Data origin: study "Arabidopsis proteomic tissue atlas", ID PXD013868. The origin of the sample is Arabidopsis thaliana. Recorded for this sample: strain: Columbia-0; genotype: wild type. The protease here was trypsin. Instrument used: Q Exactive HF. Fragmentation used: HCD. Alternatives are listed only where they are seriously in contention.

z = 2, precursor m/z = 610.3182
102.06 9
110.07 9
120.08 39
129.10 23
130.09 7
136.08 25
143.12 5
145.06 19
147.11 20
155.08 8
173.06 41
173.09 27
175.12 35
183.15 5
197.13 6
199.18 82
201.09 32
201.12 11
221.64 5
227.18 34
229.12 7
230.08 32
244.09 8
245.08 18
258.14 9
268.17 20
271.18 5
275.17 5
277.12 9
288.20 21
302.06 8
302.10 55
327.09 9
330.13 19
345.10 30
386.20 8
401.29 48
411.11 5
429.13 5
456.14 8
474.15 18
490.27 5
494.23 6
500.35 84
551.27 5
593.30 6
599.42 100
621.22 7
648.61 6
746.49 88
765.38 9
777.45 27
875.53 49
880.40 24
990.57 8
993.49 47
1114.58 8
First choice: N[+0.9840]GGDEFVVLLR
ID confidence: 99%
Modified residues: deamidation on N1; Chemical formula: C54H86N14O18; Monoisotopic mass: 1218.6245 Da; Precursor error: -2.1 ppm; Intensity explained: 67%; Cleavages seen: 9 of 10; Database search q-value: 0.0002; Neutral mass: 1218.622 Da
Fragment matches: 175.12: y1, 288.20: y2, 401.29: y3, 500.35: y4, 599.42: y5, 746.49: y6, 875.53: y7, 990.57: y8, 173.06: b2, 230.08: b3, 345.10: b4, 474.15: b5, 621.22: b6, 271.18: y2-NH3, 327.09: b4-H2O, 456.14: b5-H2O, 145.06: a2, 199.18: int. LL-CO, 227.18: int. LL, 245.08: int. DE, 277.12: int. EF, 302.10: int. GDE, 102.06: immonium E, 120.08: immonium F